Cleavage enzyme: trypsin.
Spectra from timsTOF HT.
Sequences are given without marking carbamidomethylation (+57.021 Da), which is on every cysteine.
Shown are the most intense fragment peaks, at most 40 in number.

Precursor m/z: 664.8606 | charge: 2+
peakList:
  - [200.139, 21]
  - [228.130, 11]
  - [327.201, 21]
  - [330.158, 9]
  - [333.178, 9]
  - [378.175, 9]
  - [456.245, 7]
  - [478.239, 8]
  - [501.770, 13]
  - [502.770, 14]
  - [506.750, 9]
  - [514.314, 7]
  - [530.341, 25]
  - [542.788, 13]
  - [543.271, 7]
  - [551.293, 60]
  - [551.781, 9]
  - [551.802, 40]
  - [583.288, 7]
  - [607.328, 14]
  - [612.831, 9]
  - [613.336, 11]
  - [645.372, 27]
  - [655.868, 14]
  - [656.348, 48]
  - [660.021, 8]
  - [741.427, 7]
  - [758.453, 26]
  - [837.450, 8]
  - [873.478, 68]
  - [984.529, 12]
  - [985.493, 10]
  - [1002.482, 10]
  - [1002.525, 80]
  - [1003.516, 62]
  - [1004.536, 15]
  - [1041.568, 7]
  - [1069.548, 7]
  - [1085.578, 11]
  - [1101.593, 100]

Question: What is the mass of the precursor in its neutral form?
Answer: With 1.00728 as the proton mass, (m/z − 1.00728) × 2 = 1327.707 Da.

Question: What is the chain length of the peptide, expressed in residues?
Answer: 11 amino acid residues.

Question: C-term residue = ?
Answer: K, that is, lysine.

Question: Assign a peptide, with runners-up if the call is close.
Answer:
  NIVEDIDRLNK | 99%

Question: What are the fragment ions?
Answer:
- a(2), 200.139
- b(2), 228.130
- b(3), 327.201
- b(4), 456.245
- b(8) 2+, 478.239
- y(8) 2+, 501.770
- y(4), 530.341
- y(9)-NH3 2+, 542.788
- y(9) 2+, 551.293
- b(10)-NH3 2+, 583.288
- y(5), 645.372
- p-H2O 2+, 655.868
- p-NH3 2+, 656.348
- y(6)-NH3, 741.427
- y(6), 758.453
- y(7), 873.478
- y(8)-H2O, 984.529
- y(8)-NH3, 985.493
- y(8), 1002.525
- y(9), 1101.593

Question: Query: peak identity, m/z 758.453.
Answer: m/z 758.453, ion y(6), the last 6 residues (IDRLNK), charge 1+.

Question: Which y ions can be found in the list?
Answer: y4, y5, y6, y7, y8 and y9.

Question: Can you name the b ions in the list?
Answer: b2, b3, b4 and b8.